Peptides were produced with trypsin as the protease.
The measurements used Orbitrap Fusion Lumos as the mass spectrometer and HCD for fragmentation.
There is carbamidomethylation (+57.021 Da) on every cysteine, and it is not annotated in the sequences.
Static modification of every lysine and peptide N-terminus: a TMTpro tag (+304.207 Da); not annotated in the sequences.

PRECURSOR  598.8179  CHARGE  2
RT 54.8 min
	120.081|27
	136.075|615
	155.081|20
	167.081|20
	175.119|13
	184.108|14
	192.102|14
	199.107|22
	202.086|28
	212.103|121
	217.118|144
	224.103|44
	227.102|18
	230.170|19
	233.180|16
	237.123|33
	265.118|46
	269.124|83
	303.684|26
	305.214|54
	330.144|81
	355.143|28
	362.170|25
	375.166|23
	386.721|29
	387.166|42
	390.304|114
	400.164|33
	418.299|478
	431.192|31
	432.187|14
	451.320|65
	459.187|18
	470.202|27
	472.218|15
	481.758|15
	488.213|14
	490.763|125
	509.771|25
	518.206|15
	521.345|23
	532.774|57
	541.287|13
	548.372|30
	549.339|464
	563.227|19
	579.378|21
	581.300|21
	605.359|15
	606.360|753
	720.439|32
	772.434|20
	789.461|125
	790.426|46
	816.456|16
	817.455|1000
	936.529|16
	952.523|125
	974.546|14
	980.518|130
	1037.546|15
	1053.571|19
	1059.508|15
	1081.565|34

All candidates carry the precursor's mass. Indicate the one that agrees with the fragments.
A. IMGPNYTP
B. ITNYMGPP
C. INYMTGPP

Option A: IMGPNYTP. How many b and y ions match? 7 for A, 2 for B and 2 for C.

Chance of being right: 99%
Fragment assignments:
- b5, 817.455
- b3, 606.360
- imm. Y, 136.075
- b1, 418.299
- b2, 549.339
- y2, 217.118
- b6, 980.518
- a5, 789.461
- a6, 952.523
- internal PN, 212.103
- a1, 390.304
- internal GPN, 269.124
- cleaved tag, 305.214
- internal YT, 265.118
- b7, 1081.565
- internal MGPN, 400.164
- internal YT-CO, 237.123
- y3-H2O, 362.170
- internal PNY, 375.166
- a2, 521.345
- y2-H2O, 199.107
- internal GP, 155.081
- a7, 1053.571
- internal GPNY, 432.187
- internal PN-CO, 184.108